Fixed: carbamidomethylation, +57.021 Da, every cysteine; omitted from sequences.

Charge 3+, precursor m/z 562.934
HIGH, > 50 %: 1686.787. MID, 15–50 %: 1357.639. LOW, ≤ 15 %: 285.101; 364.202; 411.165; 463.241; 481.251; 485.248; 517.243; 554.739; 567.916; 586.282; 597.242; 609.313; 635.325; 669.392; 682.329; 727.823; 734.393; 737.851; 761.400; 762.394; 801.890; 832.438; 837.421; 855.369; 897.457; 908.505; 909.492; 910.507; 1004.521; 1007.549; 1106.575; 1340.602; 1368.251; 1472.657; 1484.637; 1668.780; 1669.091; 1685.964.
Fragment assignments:
411.165 int SDHA
485.248 y7++
586.282 y9++
727.823 y11-H2O++
761.400 y5+
832.438 y6+
855.369 b6+
1340.602 y10-NH3+
1357.639 y10+
1472.657 y11+
1686.787 precursor+
Potential peptides:
#1 K[+86.0368]DWSDHALWWEK: strong, 90%
Modified residues: hydroxyisobutyrylation on K1
Elemental formula: C80H107N19O22
Theoretical neutral mass: 1685.7838 Da
Matched intensity: 69%
Residues the ladder does not order: S4-D5, L8-K12

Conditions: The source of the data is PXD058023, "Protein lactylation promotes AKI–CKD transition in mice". The analysed material came from Mus musculus. Experimental condition: material: kidney. Protease: trypsin. MS/MS acquired on timsTOF Pro. The software merged each recognised isotope cluster into one peak at charge 1.